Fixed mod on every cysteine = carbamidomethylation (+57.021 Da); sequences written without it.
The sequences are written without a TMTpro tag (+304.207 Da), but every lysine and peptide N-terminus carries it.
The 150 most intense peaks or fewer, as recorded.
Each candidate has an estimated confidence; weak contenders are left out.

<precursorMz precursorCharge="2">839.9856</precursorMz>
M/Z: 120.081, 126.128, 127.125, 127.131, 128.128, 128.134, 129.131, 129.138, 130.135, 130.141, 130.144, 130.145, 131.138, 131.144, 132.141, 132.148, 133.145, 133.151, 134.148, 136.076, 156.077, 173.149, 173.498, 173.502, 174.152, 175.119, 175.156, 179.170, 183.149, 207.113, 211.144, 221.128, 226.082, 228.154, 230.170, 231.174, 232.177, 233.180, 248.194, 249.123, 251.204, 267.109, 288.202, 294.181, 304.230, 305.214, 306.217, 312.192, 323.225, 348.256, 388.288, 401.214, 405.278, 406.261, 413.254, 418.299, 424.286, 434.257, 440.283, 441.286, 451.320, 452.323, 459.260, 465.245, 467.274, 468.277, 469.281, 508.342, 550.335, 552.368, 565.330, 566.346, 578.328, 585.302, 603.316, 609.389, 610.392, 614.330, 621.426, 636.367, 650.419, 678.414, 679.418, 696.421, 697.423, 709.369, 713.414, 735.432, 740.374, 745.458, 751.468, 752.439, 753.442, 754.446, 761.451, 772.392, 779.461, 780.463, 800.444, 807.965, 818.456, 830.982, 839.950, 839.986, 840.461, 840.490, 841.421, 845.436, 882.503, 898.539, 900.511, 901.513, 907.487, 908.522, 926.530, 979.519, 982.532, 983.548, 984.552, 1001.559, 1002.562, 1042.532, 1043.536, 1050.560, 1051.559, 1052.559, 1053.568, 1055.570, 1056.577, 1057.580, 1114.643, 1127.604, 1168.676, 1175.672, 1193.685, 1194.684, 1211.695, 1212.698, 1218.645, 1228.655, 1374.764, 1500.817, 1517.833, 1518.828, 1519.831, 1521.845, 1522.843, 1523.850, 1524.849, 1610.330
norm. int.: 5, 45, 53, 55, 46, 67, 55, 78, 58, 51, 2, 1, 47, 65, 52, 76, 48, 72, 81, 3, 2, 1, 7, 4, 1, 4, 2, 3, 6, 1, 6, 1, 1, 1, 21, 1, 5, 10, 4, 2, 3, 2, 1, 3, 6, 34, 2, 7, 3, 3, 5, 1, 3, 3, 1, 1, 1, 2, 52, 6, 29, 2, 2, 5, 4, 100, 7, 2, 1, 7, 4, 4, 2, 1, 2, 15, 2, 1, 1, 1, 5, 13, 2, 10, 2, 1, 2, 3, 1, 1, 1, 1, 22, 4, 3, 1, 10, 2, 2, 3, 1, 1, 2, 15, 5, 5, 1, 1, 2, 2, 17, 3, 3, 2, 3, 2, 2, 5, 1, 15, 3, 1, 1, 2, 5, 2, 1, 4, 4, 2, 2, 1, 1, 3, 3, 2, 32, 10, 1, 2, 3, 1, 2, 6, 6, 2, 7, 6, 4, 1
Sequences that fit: {"YPLTFGSGTK": "99%"}
Modified residues: only the fixed ones
Molecular formula: C66[13C]14H125N13[15N]4O21
Monoisotopic mass: 1677.9587 Da
Protein: Anti-F4/80 kappa light chain variable region (A0A142BM04)
Location: 125-134
Taxon: Rattus norvegicus
Measured neutral mass: 1677.957 Da
Ions assigned: 120.081 = imm(F) | 126.128 = tag reporter | 127.125 = tag reporter | 127.131 = tag reporter | 128.128 = tag reporter | 128.134 = tag reporter | 129.131 = tag reporter | 129.138 = tag reporter | 130.135 = tag reporter | 130.141 = tag reporter | 130.144 = tag reporter | 130.145 = tag reporter | 131.138 = tag reporter | 131.144 = tag reporter | 132.141 = tag reporter | 132.148 = tag reporter | 133.145 = tag reporter | 133.151 = tag reporter | 134.148 = tag reporter | 136.076 = imm(Y) | 183.149 = int. PL-CO | 211.144 = int. PL | 221.128 = int. TF-CO | 249.123 = int. TF | 294.181 = int. PLT-H2O | 305.214 = intact tag | 306.217 = intact tag isotope | 312.192 = int. PLT | 440.283 = a1 | 441.286 = a1 isotope | 451.320 = y1 | 452.323 = y1 isotope | 459.260 = int. PLTF | 468.277 = b1 | 469.281 = b1 isotope | 552.368 = y2 | 565.330 = b2 | 603.316 = int. PLTFGS | 609.389 = y3 | 610.392 = y3 isotope | 650.419 = a3 | 678.414 = b3 | 679.418 = b3 isotope | 696.421 = y4 | 697.423 = y4 isotope | 735.432 = y5-H2O | 751.468 = a4 | 753.442 = y5 | 754.446 = y5 isotope | 761.451 = b4-H2O | 779.461 = b4 | 780.463 = b4 isotope | 830.982 = prec-H2O^2+ | 839.986 = prec^2+ | 840.490 = prec^2+ isotope | 882.503 = y6-H2O | 898.539 = a5 | 900.511 = y6 | 901.513 = y6 isotope | 908.522 = b5-H2O | 926.530 = b5 | 983.548 = b6 | 984.552 = b6 isotope | 1001.559 = y7 | 1002.562 = y7 isotope | 1114.643 = y8 | 1127.604 = b8 | 1193.685 = y9-H2O | 1194.684 = y9-H2O isotope | 1211.695 = y9 | 1212.698 = y9 isotope | 1228.655 = b9

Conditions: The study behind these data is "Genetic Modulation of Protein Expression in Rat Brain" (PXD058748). Sample source (organism): Rattus norvegicus. Digestion protease: trypsin. Run on Orbitrap Fusion, fragmented with HCD.